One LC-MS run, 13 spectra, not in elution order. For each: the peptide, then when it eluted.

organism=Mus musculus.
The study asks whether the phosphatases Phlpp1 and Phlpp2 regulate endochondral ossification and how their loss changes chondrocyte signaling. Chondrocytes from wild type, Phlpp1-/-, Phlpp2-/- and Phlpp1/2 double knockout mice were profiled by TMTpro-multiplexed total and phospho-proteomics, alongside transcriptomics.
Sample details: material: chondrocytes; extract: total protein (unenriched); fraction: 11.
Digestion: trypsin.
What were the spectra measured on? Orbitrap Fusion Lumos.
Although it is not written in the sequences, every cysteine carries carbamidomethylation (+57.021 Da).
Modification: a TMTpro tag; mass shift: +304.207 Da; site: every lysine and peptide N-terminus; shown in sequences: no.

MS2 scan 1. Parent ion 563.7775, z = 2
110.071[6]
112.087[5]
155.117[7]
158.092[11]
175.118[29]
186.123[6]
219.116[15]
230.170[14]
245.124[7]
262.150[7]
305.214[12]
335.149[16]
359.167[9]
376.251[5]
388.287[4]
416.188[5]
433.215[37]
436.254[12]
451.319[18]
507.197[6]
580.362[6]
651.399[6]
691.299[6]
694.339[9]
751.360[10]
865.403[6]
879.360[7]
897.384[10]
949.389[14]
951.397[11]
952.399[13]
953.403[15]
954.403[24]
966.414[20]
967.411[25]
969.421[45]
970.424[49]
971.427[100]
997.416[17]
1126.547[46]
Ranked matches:
1. MEEGNSR (firm)
Assigned peaks:
* 175.118 = y1
* 262.150 = y2
* 433.215 = y4
* 691.299 = y6
* 436.254 = b1
* 694.339 = b3
* 751.360 = b4
* 865.403 = b5
* 158.092 = y1-NH3
* 245.124 = y2-NH3
* 359.167 = y3-NH3
* 416.188 = y4-NH3
* 1126.547 = precursor
* 112.087 = Imm-R-NH3
* 305.214 = intact tag
RT (min): 24.8

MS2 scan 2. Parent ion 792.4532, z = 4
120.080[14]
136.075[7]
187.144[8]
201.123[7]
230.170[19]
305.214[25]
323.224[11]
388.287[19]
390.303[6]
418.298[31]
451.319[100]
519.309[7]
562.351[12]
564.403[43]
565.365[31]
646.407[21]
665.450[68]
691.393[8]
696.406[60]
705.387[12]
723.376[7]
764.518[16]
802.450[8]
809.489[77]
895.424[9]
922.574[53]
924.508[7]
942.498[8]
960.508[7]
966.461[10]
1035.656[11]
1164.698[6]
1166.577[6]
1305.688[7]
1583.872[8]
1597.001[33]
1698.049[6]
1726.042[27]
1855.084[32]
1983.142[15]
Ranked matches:
1. LFMLLLEKEEQM(+15.99)DGTVTLK (firm)
Assigned peaks:
* 451.319 = y1
* 564.403 = y2
* 665.450 = y3
* 764.518 = y4
* 519.309 = y7++
* 418.298 = b1
* 565.365 = b2
* 696.406 = b3
* 809.489 = b4
* 922.574 = b5
* 1035.656 = b6
* 1164.698 = b7
* 1597.001 = b8
* 1726.042 = b9
* 1855.084 = b10
* 1983.142 = b11
* 390.303 = a1
* 1698.049 = a9
* 201.123 = int TV
* 562.351 = int EK
* 691.393 = int EKE
* 120.080 = Imm-F
* 305.214 = intact tag
RT (min): 123.9

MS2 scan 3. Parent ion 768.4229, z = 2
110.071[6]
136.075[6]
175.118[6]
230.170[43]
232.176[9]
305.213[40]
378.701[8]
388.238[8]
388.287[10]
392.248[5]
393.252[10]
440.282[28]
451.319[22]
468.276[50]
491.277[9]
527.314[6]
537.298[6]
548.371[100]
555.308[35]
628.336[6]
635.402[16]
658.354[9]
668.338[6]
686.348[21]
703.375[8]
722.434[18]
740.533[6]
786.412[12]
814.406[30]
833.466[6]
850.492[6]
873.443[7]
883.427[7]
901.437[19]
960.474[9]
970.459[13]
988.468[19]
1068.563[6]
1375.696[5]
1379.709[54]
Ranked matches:
1. YSMQSSPK (firm)
Assigned peaks:
* 451.319 = y1
* 548.371 = y2
* 635.402 = y3
* 722.434 = y4
* 850.492 = y5
* 1068.563 = y7
* 468.276 = b1
* 555.308 = b2
* 686.348 = b3
* 814.406 = b4
* 901.437 = b5
* 988.468 = b6
* 833.466 = y5-NH3
* 537.298 = b2-H2O
* 668.338 = b3-H2O
* 883.427 = b5-H2O
* 970.459 = b6-H2O
* 440.282 = a1
* 527.314 = a2
* 658.354 = a3
* 786.412 = a4
* 873.443 = a5
* 960.474 = a6
* 136.075 = Imm-Y
* 305.213 = intact tag
RT (min): 53.1

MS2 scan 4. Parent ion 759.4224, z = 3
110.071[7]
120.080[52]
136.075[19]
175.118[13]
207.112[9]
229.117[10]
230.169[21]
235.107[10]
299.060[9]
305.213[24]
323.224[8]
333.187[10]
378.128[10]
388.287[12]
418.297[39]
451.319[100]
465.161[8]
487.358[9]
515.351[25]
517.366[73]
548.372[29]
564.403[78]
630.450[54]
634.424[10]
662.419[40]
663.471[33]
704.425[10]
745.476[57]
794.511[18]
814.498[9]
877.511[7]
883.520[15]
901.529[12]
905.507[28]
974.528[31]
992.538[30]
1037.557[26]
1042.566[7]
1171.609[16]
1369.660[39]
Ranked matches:
1. LVIDCSFDDLMVLK (firm)
Assigned peaks:
* 451.319 = y1
* 564.403 = y2
* 663.471 = y3
* 794.511 = y4
* 418.297 = b1
* 517.366 = b2
* 630.450 = b3
* 745.476 = b4
* 905.507 = b5
* 992.538 = b6
* 1369.660 = b9
* 974.528 = b6-H2O
* 877.511 = a5
* 207.112 = int SF-CO
* 229.117 = int ID
* 235.107 = int SF
* 378.128 = int FDD
* 465.161 = int SFDD
* 120.080 = Imm-F
* 305.213 = intact tag
RT (min): 124.3

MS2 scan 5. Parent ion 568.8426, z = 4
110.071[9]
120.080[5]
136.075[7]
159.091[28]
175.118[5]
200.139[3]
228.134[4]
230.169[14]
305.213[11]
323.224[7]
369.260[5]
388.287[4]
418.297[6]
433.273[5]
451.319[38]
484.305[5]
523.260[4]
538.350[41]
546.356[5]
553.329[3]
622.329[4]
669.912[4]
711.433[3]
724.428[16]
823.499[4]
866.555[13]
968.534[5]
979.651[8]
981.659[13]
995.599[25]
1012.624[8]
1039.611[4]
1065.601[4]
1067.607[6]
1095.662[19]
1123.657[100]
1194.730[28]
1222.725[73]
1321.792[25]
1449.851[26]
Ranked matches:
1. KEEQVVQVWSK (firm)
Assigned peaks:
* 451.319 = y1
* 538.350 = y2
* 724.428 = y3
* 823.499 = y4
* 369.260 = b1++
* 866.555 = b2
* 995.599 = b3
* 1123.657 = b4
* 1222.725 = b5
* 1321.792 = b6
* 1449.851 = b7
* 553.329 = b4-H2O++
* 1095.662 = a4
* 1194.730 = a5
* 200.139 = int QV-CO
* 228.134 = int QV
* 159.091 = Imm-W
* 305.213 = intact tag
RT (min): 77.5

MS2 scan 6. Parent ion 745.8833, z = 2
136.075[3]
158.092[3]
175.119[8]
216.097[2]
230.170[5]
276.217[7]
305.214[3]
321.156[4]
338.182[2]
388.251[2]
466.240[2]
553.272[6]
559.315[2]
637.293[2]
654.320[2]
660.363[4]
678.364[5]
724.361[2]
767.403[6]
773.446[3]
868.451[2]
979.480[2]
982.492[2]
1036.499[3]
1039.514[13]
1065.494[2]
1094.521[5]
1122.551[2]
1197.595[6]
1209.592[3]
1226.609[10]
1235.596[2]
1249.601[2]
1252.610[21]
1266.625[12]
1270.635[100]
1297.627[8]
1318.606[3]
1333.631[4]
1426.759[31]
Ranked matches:
1. M(+15.99)GNTLTSQYR (firm)
Assigned peaks:
* 175.119 = y1
* 338.182 = y2
* 466.240 = y3
* 553.272 = y4
* 654.320 = y5
* 767.403 = y6
* 868.451 = y7
* 982.492 = y8
* 1039.514 = y9
* 724.361 = b4
* 158.092 = y1-NH3
* 321.156 = y2-NH3
* 637.293 = y5-NH3
* 559.315 = b3-CH4SO
* 660.363 = b4-CH4SO
* 773.446 = b5-CH4SO
* 136.075 = Imm-Y
* 305.214 = intact tag
RT (min): 43.6

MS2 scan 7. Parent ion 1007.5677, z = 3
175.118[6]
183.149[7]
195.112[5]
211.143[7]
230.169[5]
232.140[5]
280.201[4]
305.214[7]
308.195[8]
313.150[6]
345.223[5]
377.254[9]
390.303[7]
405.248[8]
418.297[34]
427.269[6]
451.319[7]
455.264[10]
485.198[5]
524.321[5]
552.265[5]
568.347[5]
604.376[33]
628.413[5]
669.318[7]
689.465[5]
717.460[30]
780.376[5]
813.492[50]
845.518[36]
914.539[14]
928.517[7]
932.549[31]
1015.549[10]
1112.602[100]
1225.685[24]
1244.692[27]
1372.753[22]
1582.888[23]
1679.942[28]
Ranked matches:
1. LWLQSPTGGPPPIFLPSDGQALVLGR (firm)
Assigned peaks:
* 175.118 = y1
* 232.140 = y2
* 345.223 = y3
* 628.413 = y6
* 813.492 = y8
* 928.517 = y9
* 1015.549 = y10
* 1112.602 = y11
* 1225.685 = y12
* 1372.753 = y13
* 1582.888 = y15
* 1679.942 = y16
* 418.297 = b1
* 604.376 = b2
* 717.460 = b3
* 845.518 = b4
* 932.549 = b5
* 1244.692 = b9
* 427.269 = y4-NH3
* 914.539 = b5-H2O
* 390.303 = a1
* 689.465 = a3
* 183.149 = int PI-CO
* 195.112 = int PP
* 211.143 = int PI
* 308.195 = int PPI
* 313.150 = int QSP
* 405.248 = int PPPI
* 455.264 = int PPIF
* 485.198 = int PSDGQ
* 568.347 = int PPIFL
* 305.214 = intact tag
RT (min): 126.9

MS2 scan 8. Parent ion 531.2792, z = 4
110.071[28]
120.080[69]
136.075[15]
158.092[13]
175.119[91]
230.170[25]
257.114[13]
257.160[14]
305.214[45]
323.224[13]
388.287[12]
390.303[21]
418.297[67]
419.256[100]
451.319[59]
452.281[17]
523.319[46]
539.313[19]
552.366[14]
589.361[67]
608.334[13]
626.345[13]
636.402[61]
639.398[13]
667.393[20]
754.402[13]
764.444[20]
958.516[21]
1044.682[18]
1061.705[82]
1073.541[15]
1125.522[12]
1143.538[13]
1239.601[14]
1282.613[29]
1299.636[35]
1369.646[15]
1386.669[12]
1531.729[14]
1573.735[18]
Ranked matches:
1. NLGFSPEDREENVRR (firm)
Assigned peaks:
* 175.119 = y1
* 958.516 = y7
* 1073.541 = y8
* 1299.636 = y10
* 1386.669 = y11
* 419.256 = b1
* 589.361 = b3
* 158.092 = y1-NH3
* 1282.613 = y10-NH3
* 1369.646 = y11-NH3
* 1573.735 = y13-NH3
* 120.080 = Imm-F
* 305.214 = intact tag
RT (min): 49.9

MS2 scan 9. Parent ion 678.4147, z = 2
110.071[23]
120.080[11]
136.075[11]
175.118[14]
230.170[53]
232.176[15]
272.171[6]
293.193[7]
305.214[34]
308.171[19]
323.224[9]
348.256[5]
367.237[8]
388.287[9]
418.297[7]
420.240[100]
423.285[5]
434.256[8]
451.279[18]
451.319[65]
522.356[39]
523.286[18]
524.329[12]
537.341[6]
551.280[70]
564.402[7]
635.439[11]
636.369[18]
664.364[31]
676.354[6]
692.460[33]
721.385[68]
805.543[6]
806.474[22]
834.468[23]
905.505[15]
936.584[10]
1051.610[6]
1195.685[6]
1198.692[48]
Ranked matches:
1. DMIGIAK (firm)
Assigned peaks:
* 451.319 = y1
* 522.356 = y2
* 635.439 = y3
* 692.460 = y4
* 805.543 = y5
* 936.584 = y6
* 420.240 = b1
* 551.280 = b2
* 664.364 = b3
* 721.385 = b4
* 834.468 = b5
* 905.505 = b6
* 523.286 = a2
* 636.369 = a3
* 806.474 = a5
* 305.214 = intact tag
RT (min): 78.4

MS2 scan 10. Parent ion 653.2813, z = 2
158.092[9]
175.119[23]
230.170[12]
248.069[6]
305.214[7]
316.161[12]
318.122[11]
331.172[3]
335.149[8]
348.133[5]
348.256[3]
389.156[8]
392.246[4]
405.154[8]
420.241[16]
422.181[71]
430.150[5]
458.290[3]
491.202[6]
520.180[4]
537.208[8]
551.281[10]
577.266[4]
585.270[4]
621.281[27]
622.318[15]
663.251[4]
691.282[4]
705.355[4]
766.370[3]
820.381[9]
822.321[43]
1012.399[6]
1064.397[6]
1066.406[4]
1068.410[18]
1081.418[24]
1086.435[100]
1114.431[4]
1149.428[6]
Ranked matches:
1. DMAM(+15.99)DSCR (firm)
Assigned peaks:
* 175.119 = y1
* 335.149 = y2
* 422.181 = y3
* 537.208 = y4
* 420.241 = b1
* 551.281 = b2
* 622.318 = b3
* 158.092 = y1-NH3
* 318.122 = y2-NH3
* 405.154 = y3-NH3
* 520.180 = y4-NH3
* 691.282 = y6-CH4SO
* 822.321 = y7-CH4SO
* 705.355 = b4-CH4SO
* 820.381 = b5-CH4SO
* 392.246 = a1
* 621.281 = precursor-CH4SO++
* 305.214 = intact tag
RT (min): 28.8

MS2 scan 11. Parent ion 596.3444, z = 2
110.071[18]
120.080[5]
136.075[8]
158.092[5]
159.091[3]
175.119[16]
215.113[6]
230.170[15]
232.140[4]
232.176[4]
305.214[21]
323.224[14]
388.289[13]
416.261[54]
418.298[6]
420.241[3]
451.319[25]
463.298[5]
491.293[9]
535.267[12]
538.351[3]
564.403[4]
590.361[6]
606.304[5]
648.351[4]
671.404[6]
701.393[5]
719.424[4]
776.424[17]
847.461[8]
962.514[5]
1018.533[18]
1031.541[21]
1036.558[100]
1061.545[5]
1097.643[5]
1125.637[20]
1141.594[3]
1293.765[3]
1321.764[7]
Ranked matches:
1. WVADALGR (firm)
Assigned peaks:
* 175.119 = y1
* 232.140 = y2
* 416.261 = y4
* 701.393 = y7
* 491.293 = b1
* 590.361 = b2
* 776.424 = b4
* 847.461 = b5
* 158.092 = y1-NH3
* 215.113 = y2-NH3
* 463.298 = a1
* 159.091 = Imm-W
* 305.214 = intact tag
RT (min): 83.4

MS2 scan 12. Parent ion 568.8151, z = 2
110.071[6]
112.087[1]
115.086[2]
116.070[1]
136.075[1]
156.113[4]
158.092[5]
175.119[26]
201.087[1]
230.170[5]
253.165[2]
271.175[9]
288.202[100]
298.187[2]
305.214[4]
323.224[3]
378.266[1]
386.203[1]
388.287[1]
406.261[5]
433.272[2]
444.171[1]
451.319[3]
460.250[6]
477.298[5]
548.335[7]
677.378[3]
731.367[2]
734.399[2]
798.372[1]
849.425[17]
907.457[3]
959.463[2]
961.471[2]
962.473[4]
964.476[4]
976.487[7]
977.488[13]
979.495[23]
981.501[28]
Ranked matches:
1. TAAEGDIR (firm)
Assigned peaks:
* 175.119 = y1
* 288.202 = y2
* 460.250 = y4
* 731.367 = y7
* 406.261 = b1
* 477.298 = b2
* 548.335 = b3
* 677.378 = b4
* 734.399 = b5
* 849.425 = b6
* 158.092 = y1-NH3
* 271.175 = y2-NH3
* 386.203 = y3-NH3
* 378.266 = a1
* 201.087 = int AE
* 112.087 = Imm-R-NH3
* 305.214 = intact tag
RT (min): 34.4

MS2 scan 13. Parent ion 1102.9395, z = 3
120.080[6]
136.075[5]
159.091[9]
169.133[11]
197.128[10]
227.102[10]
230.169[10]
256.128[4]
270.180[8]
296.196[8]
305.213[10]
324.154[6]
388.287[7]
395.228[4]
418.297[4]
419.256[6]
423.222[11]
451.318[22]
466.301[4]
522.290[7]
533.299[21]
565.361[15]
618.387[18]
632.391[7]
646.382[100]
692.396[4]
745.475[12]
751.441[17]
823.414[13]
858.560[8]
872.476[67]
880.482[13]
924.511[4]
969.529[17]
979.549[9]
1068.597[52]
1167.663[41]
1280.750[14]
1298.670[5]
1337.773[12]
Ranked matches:
1. NNIPEPVVIGIVWSSVMSTVEWNK (firm)
Assigned peaks:
* 451.318 = y1
* 565.361 = y2
* 751.441 = y3
* 880.482 = y4
* 979.549 = y5
* 1298.670 = y8
* 419.256 = b1
* 533.299 = b2
* 646.382 = b3
* 872.476 = b5
* 969.529 = b6
* 1068.597 = b7
* 1167.663 = b8
* 1280.750 = b9
* 1337.773 = b10
* 618.387 = a3
* 169.133 = int PV-CO
* 197.128 = int PV
* 227.102 = int PE
* 270.180 = int VIG
* 296.196 = int PVV
* 324.154 = int PEP
* 423.222 = int PEPV
* 466.301 = int PVVIG
* 522.290 = int PEPVV
* 159.091 = Imm-W
* 305.213 = intact tag
RT (min): 133.9